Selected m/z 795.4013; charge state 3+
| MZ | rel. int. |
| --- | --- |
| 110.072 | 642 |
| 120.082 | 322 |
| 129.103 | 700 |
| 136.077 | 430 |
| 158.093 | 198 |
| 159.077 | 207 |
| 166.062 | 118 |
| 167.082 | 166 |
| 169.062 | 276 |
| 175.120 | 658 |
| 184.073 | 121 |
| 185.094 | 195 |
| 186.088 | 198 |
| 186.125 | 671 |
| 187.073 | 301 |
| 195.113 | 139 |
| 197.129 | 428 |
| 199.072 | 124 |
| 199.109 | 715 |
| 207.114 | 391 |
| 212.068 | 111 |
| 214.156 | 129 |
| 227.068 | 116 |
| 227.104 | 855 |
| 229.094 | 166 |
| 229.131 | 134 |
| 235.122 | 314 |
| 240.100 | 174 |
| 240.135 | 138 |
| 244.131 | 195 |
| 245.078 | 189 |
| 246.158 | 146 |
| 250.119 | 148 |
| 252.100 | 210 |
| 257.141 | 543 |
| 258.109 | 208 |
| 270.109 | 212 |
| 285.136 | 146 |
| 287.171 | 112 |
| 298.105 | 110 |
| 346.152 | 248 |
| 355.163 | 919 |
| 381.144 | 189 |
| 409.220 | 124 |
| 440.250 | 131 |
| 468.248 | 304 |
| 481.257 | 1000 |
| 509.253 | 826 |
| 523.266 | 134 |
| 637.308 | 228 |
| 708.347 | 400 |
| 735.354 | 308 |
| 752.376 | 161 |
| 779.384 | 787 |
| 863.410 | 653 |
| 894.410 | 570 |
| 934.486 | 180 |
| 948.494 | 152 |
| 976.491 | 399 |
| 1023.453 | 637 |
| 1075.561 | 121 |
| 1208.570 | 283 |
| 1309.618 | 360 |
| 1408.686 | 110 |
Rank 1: (-17.03)-QLFHPEQLVTGKEDAANNYAR 99%
Modified residues: cyclisation to pyroglutamate on the N-terminus
Elemental formula: C105H158N30O34
Theoretical neutral mass: 2383.1557 Da
Bond coverage: 15 of 20
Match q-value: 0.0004
Residues the ladder does not order: Q1-H4, P5-E6, G11-K12
Peak annotations: 175.120 y1, 246.158 y2, 409.220 y3, 523.266 y4, 637.308 y5, 708.347 y6, 779.384 y7, 894.410 y8, 1023.453 y9, 1208.570 y11, 1309.618 y12, 1408.686 y13, 509.253 b4, 735.354 b6, 863.410 b7, 976.491 b8, 1075.561 b9, 158.093 y1-NH3, 229.131 y2-NH3, 207.114 b2-H2O, 355.163 b3-NH3, 197.129 a2, 481.257 a4, 948.494 a8, 159.077 TG internal, 186.088 AN internal, 186.125 GK internal, 187.073 DA internal, 199.109 PE-CO internal, 227.068 ED-H2O internal, 227.104 PE internal, 229.094 NN internal, 235.122 HP internal, 240.100 EQ-H2O internal, 245.078 ED internal, 257.141 FH-CO internal, 258.109 EQ internal, 285.136 FH internal, 287.171 TGK internal, 468.248 PEQL internal, 110.072 immonium H, 120.082 immonium F, 136.077 immonium Y

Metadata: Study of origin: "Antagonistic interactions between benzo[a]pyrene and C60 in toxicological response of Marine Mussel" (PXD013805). The sample material stems from Mytilus galloprovincialis. Marine mussels were exposed for 3 days to benzo[a]pyrene, fullerene (nC60) or mixtures of benzo[a]pyrene with 1 mg/L nC60, against a DMSO vehicle control, to study the interaction of the two contaminants. Label-free shotgun proteomics of digestive gland tissue (3 pooled mussels per replicate) was used alongside DNA damage biomarkers and chemical uptake measurements. Proteolytic enzyme: trypsin. What were the spectra measured on? LTQ Orbitrap Velos.